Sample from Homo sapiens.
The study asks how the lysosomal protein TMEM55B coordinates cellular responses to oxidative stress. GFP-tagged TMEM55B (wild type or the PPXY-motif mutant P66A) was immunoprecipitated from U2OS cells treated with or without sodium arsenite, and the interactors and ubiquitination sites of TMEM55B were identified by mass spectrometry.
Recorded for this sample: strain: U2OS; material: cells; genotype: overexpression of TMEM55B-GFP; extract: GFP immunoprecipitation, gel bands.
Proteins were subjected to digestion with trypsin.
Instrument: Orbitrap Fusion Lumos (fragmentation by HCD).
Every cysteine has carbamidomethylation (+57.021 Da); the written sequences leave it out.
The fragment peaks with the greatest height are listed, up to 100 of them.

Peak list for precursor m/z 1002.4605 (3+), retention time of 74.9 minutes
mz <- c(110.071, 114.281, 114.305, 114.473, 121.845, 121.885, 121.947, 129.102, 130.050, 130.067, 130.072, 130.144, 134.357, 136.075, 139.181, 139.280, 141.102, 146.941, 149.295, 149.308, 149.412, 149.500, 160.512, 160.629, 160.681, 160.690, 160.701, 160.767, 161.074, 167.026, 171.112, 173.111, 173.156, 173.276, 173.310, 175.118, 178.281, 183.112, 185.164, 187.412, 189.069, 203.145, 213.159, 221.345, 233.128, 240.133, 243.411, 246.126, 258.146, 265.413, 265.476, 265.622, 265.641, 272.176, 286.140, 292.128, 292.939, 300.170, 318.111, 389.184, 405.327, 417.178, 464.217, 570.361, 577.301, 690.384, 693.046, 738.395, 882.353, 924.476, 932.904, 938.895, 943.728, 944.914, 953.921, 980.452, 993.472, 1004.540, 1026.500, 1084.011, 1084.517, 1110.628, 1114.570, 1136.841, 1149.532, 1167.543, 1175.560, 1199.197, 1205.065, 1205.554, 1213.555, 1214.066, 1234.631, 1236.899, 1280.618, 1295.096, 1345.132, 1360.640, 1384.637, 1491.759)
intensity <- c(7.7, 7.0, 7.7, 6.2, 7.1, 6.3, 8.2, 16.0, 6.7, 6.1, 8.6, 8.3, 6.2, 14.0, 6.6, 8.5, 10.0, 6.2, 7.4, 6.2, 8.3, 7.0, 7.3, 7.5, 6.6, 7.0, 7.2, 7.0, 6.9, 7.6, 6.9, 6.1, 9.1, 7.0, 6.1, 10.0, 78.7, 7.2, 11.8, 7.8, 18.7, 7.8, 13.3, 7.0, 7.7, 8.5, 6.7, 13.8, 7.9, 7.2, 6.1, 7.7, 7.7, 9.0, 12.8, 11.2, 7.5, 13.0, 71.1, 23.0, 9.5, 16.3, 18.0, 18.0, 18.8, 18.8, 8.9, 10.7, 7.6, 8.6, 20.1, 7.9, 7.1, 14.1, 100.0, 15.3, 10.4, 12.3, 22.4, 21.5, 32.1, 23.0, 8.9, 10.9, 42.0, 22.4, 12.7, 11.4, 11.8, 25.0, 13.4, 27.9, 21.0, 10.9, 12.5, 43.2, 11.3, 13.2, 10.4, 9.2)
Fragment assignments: 464.22 is y4; 577.30 is y5; 690.38 is y6; 1004.54 is y10; 1234.63 is y12; 1491.76 is y14; 1026.50 is y19++; 1084.01 is y20++; 1149.53 is y21++; 1213.56 is y22++; 1295.10 is y23++; 189.07 is b2; 318.11 is b3; 417.18 is b4; 129.10 is y1-H2O; 258.15 is y2-H2O; 130.07 is y2-NH3++; 389.18 is y3-H2O; 161.07 is a2; 286.14 is internal GEV; 136.08 is Y immonium; 1084.52 is y20++ isotope; 1214.07 is y22++ isotope
First choice: MGEVYQMDAESCIEKTEGSAVILGMEK (secure, 99%)
Modifications: only the fixed ones | Error: +2.0 ppm | Explained intensity: 35% | Backbone bonds with an ion: 13 of 26 | Observed mass: 3004.360 Da | Order not fixed by the main ion series: M1-G2, A9-I13, E14-K15, T16-E17, G18-V21, G24-K27